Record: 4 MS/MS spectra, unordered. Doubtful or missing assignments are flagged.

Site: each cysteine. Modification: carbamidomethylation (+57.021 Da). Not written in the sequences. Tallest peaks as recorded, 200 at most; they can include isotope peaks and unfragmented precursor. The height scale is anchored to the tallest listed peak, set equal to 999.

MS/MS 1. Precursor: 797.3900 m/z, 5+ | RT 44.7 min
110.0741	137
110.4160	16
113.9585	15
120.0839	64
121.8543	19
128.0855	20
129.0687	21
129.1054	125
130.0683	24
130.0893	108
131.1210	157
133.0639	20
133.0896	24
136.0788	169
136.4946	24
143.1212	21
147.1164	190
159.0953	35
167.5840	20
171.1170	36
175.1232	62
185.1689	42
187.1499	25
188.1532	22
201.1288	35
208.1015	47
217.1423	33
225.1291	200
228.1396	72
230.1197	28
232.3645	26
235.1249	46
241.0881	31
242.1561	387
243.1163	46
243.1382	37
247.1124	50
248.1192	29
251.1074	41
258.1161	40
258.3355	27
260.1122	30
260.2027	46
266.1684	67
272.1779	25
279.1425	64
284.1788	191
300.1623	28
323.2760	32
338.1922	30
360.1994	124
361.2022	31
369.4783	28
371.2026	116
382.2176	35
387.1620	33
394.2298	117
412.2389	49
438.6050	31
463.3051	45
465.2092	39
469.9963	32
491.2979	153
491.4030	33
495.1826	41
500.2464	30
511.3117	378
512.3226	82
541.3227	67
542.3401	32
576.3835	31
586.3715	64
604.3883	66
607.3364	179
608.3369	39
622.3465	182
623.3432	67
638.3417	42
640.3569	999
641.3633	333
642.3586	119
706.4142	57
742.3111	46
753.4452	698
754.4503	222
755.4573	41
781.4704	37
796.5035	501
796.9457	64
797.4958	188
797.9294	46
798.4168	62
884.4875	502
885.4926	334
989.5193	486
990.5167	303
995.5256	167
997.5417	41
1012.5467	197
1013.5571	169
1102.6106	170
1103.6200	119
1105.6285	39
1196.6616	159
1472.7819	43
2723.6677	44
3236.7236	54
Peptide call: [Carbamyl]-CVLAGALAWALGPAGGQAARLQEECDYVQMIEVQHK - tentative
What each peak is:
- H immonium, 110.0741
- y9^3, 371.2026

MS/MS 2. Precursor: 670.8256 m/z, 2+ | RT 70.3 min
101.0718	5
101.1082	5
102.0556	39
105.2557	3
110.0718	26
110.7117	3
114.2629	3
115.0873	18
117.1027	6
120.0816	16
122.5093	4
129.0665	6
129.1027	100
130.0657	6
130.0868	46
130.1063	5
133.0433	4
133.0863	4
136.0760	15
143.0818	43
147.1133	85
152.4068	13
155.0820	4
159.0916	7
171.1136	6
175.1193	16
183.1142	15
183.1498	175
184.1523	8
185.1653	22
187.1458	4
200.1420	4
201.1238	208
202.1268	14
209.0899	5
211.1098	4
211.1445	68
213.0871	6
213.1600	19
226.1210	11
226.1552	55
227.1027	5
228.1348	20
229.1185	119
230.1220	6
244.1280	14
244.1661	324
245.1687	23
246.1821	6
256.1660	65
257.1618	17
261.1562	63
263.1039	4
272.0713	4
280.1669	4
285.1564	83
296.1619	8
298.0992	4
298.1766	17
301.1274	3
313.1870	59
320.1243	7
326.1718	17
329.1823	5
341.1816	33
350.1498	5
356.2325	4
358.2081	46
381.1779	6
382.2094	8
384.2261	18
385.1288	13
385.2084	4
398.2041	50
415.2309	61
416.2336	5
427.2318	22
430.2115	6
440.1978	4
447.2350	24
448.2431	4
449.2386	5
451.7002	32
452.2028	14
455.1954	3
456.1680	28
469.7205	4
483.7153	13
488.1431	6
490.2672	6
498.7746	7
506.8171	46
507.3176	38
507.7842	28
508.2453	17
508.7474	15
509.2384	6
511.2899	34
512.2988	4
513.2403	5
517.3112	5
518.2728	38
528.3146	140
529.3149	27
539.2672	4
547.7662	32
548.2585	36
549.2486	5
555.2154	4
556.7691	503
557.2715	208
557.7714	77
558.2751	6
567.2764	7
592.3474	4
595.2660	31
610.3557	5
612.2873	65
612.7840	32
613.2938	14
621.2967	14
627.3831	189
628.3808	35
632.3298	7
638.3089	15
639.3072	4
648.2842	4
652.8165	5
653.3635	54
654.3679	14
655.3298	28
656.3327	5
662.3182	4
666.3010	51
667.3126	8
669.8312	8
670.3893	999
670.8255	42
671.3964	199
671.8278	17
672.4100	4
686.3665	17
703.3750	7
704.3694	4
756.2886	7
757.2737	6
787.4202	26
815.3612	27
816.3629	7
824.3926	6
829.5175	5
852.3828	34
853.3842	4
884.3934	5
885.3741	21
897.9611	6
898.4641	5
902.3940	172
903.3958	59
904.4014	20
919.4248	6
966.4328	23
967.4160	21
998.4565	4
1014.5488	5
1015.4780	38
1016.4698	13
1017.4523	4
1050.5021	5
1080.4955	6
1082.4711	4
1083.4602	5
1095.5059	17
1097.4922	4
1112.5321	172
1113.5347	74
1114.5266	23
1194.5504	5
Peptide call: VEPISCHAWNK - confident
What each peak is:
- K immonium, 101.1082
- E immonium, 102.0556
- H immonium, 110.0718
- y1-H2O, 129.1027
- y1-NH3, 130.0868
- y1-H2O 13C, 130.1063
- C(cam) immonium, 133.0433
- y1, 147.1133
- W immonium, 159.0916
- int. PI-CO, 183.1498
- int. PI-CO 13C, 184.1523
- a2, 201.1238
- a2 13C, 202.1268
- b2-H2O, 211.1098
- int. PI, 211.1445
- int. EP, 227.1027
- b2, 229.1185
- b2 13C, 230.1220
- y2-NH3, 244.1280
- y2, 261.1562
- int. CH, 298.0992
- a3, 298.1766
- int. WN, 301.1274
- b3, 326.1718
- int. SCH, 385.1288
- y3-NH3, 430.2115
- y3, 447.2350
- y7^2, 451.7002
- y7^2 13C, 452.2028
- int. SCHA, 456.1680
- y8^2, 508.2453
- y8^2 13C, 508.7474
- y4, 518.2728
- y9-H2O^2, 547.7662
- y9-NH3^2, 548.2585
- int. CHAW, 555.2154
- y9^2, 556.7691
- y9^2 13C, 557.2715
- y9^2 13C2, 557.7714
- y9^2 13C3, 558.2751
- int. PISCH, 595.2660
- y10-H2O^2, 612.2873
- y10-H2O^2 13C, 612.7840
- y10^2, 621.2967
- y5-NH3, 638.3089
- y5-NH3 13C, 639.3072
- y5, 655.3298
- y5 13C, 656.3327
- precursor-NH3^2, 662.3182
- int. PISCHA, 666.3010
- precursor^2, 670.8255
- y6, 815.3612
- y6 13C, 816.3629
- y7-NH3, 885.3741
- y7, 902.3940
- y7 13C, 903.3958
- y7 13C2, 904.4014
- y8-NH3, 998.4565
- y8, 1015.4780
- b9, 1080.4955
- y9-NH3, 1095.5059
- y9, 1112.5321
- y9 13C, 1113.5347

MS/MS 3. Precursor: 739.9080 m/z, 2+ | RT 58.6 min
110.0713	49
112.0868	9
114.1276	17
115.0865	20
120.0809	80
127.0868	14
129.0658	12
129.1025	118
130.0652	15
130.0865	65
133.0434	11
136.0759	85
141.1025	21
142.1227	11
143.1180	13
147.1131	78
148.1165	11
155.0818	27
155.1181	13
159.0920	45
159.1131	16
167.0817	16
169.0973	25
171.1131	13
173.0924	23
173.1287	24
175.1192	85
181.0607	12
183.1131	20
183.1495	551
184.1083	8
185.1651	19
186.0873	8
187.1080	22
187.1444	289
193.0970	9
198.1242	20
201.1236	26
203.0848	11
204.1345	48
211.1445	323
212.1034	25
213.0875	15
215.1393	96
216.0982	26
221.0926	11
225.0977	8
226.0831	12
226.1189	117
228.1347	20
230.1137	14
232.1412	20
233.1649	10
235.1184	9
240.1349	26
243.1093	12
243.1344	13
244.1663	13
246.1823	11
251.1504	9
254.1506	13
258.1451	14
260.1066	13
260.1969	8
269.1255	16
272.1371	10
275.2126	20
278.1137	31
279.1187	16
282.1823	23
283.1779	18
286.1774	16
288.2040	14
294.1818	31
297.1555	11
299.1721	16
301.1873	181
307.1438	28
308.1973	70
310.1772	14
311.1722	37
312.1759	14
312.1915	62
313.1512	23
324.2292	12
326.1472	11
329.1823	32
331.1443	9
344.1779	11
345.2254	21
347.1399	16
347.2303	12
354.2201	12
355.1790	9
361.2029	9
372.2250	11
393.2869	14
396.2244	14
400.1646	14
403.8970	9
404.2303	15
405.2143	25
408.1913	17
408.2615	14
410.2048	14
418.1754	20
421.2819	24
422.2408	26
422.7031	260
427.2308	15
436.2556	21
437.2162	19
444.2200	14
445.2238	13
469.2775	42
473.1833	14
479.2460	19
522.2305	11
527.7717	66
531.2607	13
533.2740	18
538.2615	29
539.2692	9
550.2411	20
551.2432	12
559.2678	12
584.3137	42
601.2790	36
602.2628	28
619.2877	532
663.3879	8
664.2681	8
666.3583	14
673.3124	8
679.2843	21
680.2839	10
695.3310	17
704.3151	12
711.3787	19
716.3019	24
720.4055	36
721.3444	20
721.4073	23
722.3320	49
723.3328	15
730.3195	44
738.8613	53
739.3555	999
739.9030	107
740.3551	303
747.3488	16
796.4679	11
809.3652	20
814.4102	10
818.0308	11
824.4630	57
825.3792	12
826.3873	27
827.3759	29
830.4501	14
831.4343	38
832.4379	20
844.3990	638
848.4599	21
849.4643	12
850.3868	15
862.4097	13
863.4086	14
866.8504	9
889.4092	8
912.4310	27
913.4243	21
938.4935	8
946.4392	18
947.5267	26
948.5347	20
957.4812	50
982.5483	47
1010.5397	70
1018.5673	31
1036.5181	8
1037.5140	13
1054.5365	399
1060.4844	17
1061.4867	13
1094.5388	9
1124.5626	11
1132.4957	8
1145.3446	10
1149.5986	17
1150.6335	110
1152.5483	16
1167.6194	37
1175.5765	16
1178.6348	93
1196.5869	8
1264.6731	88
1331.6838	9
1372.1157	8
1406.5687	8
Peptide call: TIPLPLPQPNTCK - confident
What each peak is:
- y1-H2O, 129.1025
- y1-NH3, 130.0865
- C(cam) immonium, 133.0434
- y1, 147.1131
- y1 13C, 148.1165
- int. IP-CO, 183.1495
- int. PN-CO, 184.1083
- a2, 187.1444
- int. PQ-CO, 198.1242
- int. IP, 211.1445
- int. PN, 212.1034
- b2, 215.1393
- int. NT, 216.0982
- int. PQ, 226.1189
- b3-H2O, 294.1818
- y2, 307.1438
- int. PLP, 308.1973
- b3, 312.1915
- int. PNT, 313.1512
- int. IPL, 324.2292
- y3, 408.1913
- int. IPLP, 421.2819
- y7^2, 422.7031
- int. PLPQ, 436.2556
- int. PQPN, 437.2162
- int. PNTC, 473.1833
- y8^2, 479.2460
- y4, 522.2305
- y9^2, 527.7717
- int. PQPNT, 538.2615
- int. PQPNT 13C, 539.2692
- y10^2, 584.3137
- y5-H2O, 601.2790
- y5-NH3, 602.2628
- y5, 619.2877
- y6-NH3, 730.3195
- precursor^2, 739.9030
- y6, 747.3488
- y7-H2O, 826.3873
- y7-NH3, 827.3759
- y7, 844.3990
- y8, 957.4812
- y9-H2O, 1036.5181
- y9-NH3, 1037.5140
- y9, 1054.5365
- y10, 1167.6194
- y11, 1264.6731

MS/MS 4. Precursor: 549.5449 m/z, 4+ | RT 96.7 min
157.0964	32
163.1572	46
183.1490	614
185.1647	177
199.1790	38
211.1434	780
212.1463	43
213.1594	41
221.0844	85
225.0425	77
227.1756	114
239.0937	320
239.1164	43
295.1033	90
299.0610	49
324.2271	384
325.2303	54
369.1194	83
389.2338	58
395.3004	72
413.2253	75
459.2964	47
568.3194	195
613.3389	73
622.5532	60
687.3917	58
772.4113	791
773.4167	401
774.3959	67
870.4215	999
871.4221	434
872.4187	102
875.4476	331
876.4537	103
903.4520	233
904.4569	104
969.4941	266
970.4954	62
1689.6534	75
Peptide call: NRPSLFGMPLIVPCTVHTR - fairly confident
What each peak is:
- int. PL-CO, 183.1490
- int. IV-CO, 185.1647
- int. LI-CO, 199.1790
- int. PL, 211.1434
- int. PL 13C, 212.1463
- int. IV, 213.1594
- int. LI, 227.1756
- int. PLI, 324.2271
- int. PLI 13C, 325.2303
- y3, 413.2253
- b5, 568.3194
- y5, 613.3389
- b7, 772.4113
- b7 13C, 773.4167
- y7, 870.4215
- y7 13C, 871.4221
- y7 13C2, 872.4187
- b8, 903.4520
- b8 13C, 904.4569
- y8, 969.4941
- y8 13C, 970.4954

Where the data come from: Taxonomy: Homo sapiens. The fragments were produced by HCD.